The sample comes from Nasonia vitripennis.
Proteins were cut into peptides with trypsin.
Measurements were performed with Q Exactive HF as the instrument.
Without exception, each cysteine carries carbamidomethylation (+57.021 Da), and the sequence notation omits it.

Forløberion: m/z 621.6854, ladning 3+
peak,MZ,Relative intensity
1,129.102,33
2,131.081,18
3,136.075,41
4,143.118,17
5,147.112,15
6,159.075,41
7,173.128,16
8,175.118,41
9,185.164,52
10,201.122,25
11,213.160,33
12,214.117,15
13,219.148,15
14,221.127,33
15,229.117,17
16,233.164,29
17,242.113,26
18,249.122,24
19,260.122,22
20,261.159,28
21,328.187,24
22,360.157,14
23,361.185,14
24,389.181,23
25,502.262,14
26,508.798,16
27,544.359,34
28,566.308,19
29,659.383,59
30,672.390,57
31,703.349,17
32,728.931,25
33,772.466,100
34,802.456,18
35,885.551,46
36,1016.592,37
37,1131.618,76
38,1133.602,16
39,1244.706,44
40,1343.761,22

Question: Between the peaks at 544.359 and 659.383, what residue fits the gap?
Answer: Observed difference: 115.024. Matching residue: aspartate (D). Residue mass: 115.027.

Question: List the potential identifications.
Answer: TGTFIVIDMILDQIKR, near certain

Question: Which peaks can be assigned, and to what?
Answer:
y6	772.466
y9	1131.618
y5	659.383
y11 2+	672.390
int(IV-CO)	185.164
y7	885.551
y10	1244.706
b2	159.075
y1	175.118
y8	1016.592
y4	544.359
int(IV)	213.160
int(TF-CO)	221.127
int(FI-CO)	233.164
int(FI)	261.159
b3-H2O	242.113
int(ID-CO)	201.122
y12 2+	728.931
int(TF)	249.122
int(VID)	328.187
b4-H2O	389.181
y11	1343.761
b3	260.122
y9 2+	566.308
y13 2+	802.456
a2	131.081
int(ID)	229.117
y8 2+	508.798
b5-H2O	502.262
int(IDM)	360.157

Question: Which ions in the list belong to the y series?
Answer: y1, y4, y5, y6, y7, y8, y9, y10, y11, y12 and y13.